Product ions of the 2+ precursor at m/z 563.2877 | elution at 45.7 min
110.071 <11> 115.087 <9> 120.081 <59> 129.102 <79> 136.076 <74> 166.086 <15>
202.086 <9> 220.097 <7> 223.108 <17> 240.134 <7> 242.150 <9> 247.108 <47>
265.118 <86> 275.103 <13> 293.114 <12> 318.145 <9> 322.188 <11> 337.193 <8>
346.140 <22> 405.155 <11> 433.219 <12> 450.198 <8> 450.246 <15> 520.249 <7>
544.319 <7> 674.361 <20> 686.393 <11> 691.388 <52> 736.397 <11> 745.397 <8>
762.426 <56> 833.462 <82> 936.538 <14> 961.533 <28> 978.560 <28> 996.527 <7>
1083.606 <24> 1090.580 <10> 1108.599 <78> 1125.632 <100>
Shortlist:
1) EYAAQLQRF, 0.99
Molecular formula: C51H76N14O15 | Theoretical neutral mass: 1124.5615 Da | Share of listed intensity explained: 51% | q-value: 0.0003 | Source protein: Cdc42-interacting protein 4 (TRIP10, Q15642) | Location: 189-197 | Observed mass: 1124.561 Da
Identified fragments: {"120.081": "Imm-F", "136.076": "Imm-Y", "166.086": "y1", "242.150": "int QL", "265.118": "a2", "275.103": "b2-H2O", "293.114": "b2", "322.188": "y2", "346.140": "b3-H2O", "433.219": "y3-NH3", "450.246": "y3", "674.361": "y5-NH3", "691.388": "y5", "745.397": "y6-NH3", "762.426": "y6", "833.462": "y7", "996.527": "y8"}

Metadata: Sample species: Homo sapiens. The experiment did not involve protease digestion of the sample. The instrument used was orbitrap.